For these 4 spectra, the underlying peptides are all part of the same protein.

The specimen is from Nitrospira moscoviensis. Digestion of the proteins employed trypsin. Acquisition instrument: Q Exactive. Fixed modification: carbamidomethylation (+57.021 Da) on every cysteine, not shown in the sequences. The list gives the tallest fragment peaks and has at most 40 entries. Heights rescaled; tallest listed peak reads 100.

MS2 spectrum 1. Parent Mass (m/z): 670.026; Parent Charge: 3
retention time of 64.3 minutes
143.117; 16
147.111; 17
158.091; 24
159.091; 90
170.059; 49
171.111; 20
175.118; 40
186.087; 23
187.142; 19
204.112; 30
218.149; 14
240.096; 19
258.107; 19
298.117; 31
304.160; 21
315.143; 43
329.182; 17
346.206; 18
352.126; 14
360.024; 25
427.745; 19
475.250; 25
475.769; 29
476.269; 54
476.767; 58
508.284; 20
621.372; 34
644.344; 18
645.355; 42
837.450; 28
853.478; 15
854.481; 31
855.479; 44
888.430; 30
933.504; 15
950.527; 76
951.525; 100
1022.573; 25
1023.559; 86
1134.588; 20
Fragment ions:
| m/z | ion |
|---|---|
| 147.111 | y1 |
| 218.149 | y2 |
| 346.206 | y3 |
| 475.250 | y4 |
| 645.355 | y6 |
| 888.430 | y8 |
| 171.111 | b2 |
| 508.284 | b5 |
| 621.372 | b6 |
| 950.527 | b9 |
| 475.769 | b9^2+ |
| 329.182 | y3-NH3 |
| 143.117 | a2 |
Proposed peptide: IGVTHITLDVANEGIEQAK - 0.99

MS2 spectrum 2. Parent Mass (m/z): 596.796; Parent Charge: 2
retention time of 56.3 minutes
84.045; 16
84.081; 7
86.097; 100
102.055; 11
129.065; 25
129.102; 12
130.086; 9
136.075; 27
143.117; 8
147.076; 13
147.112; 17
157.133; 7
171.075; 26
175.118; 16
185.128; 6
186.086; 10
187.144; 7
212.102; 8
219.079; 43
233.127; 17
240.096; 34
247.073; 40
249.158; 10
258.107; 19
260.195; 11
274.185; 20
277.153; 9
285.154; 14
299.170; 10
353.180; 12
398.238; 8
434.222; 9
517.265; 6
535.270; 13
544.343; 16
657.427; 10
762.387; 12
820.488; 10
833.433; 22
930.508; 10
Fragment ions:
| m/z | ion |
|---|---|
| 147.112 | y1 |
| 434.222 | y4 |
| 535.270 | y5 |
| 833.433 | y8 |
| 247.073 | b2 |
| 129.102 | y1-H2O |
| 130.086 | y1-NH3 |
| 219.079 | a2 |
| 299.170 | internal IAN |
| 84.045 | imm(E-H2O) |
| 84.081 | imm(K-NH3) |
| 86.097 | imm(L/I) |
| 102.055 | imm(E) |
Proposed peptide: DMIANLTGTEK - 0.99

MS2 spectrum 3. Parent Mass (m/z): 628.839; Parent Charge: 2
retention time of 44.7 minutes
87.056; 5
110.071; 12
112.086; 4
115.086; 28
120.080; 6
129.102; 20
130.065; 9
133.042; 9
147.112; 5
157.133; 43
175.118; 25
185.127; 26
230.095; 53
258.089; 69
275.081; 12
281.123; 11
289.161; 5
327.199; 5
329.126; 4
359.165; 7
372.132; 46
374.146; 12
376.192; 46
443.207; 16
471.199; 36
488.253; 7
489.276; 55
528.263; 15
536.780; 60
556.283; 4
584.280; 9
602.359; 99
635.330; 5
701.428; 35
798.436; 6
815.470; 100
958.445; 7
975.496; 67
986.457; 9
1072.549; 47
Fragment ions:
| m/z | ion |
|---|---|
| 175.118 | y1 |
| 289.161 | y2 |
| 376.192 | y3 |
| 489.276 | y4 |
| 602.359 | y5 |
| 701.428 | y6 |
| 815.470 | y7 |
| 975.496 | y8 |
| 488.253 | y8^2+ |
| 1072.549 | y9 |
| 536.780 | y9^2+ |
| 185.127 | b2 |
| 359.165 | y3-NH3 |
| 798.436 | y7-NH3 |
| 528.263 | y9-NH3^2+ |
| 157.133 | a2 |
| 230.095 | internal PC-CO |
| 258.089 | internal PC |
| 275.081 | internal CN |
| 327.199 | internal NVL |
| 329.126 | internal APC |
| 372.132 | internal PCN |
| 374.146 | internal CNV |
| 471.199 | internal PCNV |
| 584.280 | internal PCNVL |
| 87.056 | imm(N) |
| 112.086 | imm(R-NH3) |
| 133.042 | imm(C(cam)) |
Proposed peptide: IAPCNVLISNR - 0.99

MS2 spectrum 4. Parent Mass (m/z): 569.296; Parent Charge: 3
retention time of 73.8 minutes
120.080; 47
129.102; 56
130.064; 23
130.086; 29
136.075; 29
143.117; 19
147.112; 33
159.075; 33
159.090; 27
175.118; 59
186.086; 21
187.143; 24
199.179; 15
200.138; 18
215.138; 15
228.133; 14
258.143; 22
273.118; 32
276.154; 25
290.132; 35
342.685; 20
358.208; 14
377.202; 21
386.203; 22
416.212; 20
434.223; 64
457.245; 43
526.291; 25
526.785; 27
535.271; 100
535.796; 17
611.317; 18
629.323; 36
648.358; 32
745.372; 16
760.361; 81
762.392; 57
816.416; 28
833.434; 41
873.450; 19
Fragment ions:
| m/z | ion |
|---|---|
| 147.112 | y1 |
| 276.154 | y2 |
| 377.202 | y3 |
| 434.223 | y4 |
| 535.271 | y5 |
| 648.358 | y6 |
| 762.392 | y7 |
| 833.434 | y8 |
| 159.075 | b2 |
| 273.118 | b3 |
| 386.203 | b4 |
| 629.323 | b6 |
| 760.361 | b7 |
| 873.450 | b8 |
| 129.102 | y1-H2O |
| 130.086 | y1-NH3 |
| 258.143 | y2-H2O |
| 416.212 | y4-H2O |
| 745.372 | y7-NH3 |
| 816.416 | y8-NH3 |
| 611.317 | b6-H2O |
| 358.208 | a4 |
| 186.086 | internal AN |
| 187.143 | internal LT-CO |
| 200.138 | internal NL-CO |
| 215.138 | internal LT |
| 228.133 | internal NL |
Proposed peptide: TGNLKDMIANLTGTEK - 0.99

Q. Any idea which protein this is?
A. Putative Universal stress protein UspA (Modular protein) (NITMOv2_0498, A0A0K2G7V8).

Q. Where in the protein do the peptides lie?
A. IAPCNVLISNR (319-329), IGVTHITLDVANEGIEQAK (657-675), TGNLKDMIANLTGTEK (684-699), DMIANLTGTEK (689-699).

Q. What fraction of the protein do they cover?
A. 46/701 residues (7%).